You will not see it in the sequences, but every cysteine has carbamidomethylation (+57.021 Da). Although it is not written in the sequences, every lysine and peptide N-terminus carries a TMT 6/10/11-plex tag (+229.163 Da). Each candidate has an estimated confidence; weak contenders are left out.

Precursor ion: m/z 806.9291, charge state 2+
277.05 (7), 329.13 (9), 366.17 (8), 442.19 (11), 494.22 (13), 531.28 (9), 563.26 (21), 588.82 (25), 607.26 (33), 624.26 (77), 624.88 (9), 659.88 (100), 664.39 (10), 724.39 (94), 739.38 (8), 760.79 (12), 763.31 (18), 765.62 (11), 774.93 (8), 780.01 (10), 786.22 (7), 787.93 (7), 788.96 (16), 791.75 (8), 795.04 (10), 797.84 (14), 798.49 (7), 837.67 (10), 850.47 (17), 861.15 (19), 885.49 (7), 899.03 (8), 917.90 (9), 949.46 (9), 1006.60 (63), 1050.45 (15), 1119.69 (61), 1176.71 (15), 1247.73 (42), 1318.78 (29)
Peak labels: b_7 1006.60, b_8 1119.69, b_10 1247.73, y_6 607.26, b_11 1318.78, b_3 563.26, y_8 763.31, b_5 850.47, y_10 1050.45, b_9 1176.71, precursor-H2O++ 797.84, y_5 494.22, b_4 664.39, y_9 949.46, y_3 366.17, y_2-H2O 277.05
Candidate: YGITWGVLGAAEF
Chance of being right: 0.99
Mods: only the fixed ones; Chemical formula: C75[13C]4H114N15[15N]O20; Calculated monoisotopic mass: 1611.8500 Da; Share of listed intensity explained: 43%; Cleavages seen: 8 of 12; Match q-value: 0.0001; Source protein: Glutaryl-CoA dehydrogenase, mitochondrial (Gcdh, A6IY64); Location: 304-316; Taxon: Rattus norvegicus; Precursor neutral mass: 1611.844 Da; Order not fixed by the main ion series: Y1-I3, G6-V7, E12-F13

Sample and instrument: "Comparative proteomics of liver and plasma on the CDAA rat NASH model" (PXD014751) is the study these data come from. The biological material was derived from Rattus norvegicus. Experimental condition: strain: Han Wistar (RjHan:WI); time: 12 weeks on diet; diet: CDAA and CSAA animals mixed in one TMT plex. Proteins were subjected to digestion with trypsin. Acquired on Orbitrap Fusion Lumos with CID. The fragment scans are low resolution (about ±0.5 m/z).